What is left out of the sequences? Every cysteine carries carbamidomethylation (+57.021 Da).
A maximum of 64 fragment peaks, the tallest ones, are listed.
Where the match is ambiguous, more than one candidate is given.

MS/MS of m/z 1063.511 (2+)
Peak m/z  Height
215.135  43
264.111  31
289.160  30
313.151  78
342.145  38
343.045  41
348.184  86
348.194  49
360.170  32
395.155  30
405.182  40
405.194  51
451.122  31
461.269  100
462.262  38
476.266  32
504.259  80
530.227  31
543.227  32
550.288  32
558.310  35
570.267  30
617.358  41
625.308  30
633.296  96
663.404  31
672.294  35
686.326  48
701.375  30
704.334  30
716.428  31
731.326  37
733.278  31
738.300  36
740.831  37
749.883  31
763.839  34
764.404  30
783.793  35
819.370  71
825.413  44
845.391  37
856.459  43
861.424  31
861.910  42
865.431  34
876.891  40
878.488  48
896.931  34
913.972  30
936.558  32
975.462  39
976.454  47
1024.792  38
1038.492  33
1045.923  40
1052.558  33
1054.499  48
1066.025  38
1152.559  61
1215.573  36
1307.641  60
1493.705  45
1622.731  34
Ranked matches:
- FAWVEADGVNCIM[+15.9949]GVLSNK	0.99
Molecular formula: C93H144N24O29S2 | Calculated monoisotopic mass: 2124.9972 Da | Share of listed intensity explained: 35% | Backbone bonds with an ion: 10 of 18 | From protein: V-type proton ATPase subunit H (Atp6v1h, Q8BVE3) | Location: 216-234 | Taxon: Mus musculus | Observed mass: 2125.007 Da
Fragment annotation: y3 (348.18), y4 (461.27), y6 (617.36), y7 (764.40), y12 (1307.64), y14 (1493.71), y15 (1622.73), y16++ (861.42), b3 (405.19), b4 (504.26), b5 (633.30), b6 (704.33), b7 (819.37), b9 (975.46), b6-H2O (686.33), a4 (476.27), precursor-H2O++ (1054.50)

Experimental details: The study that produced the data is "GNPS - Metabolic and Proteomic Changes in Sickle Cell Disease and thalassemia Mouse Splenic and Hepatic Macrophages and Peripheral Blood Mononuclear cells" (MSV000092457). Material from Mus musculus was analysed. Recorded for this sample: material: spleen macrophages; health: beta-thalassemia; genotype: Hbbth3/+ (heterozygous beta1/beta2 globin deletion). Proteolysis: trypsin. The mass spectrometer used for acquisition was timsTOF Pro 2.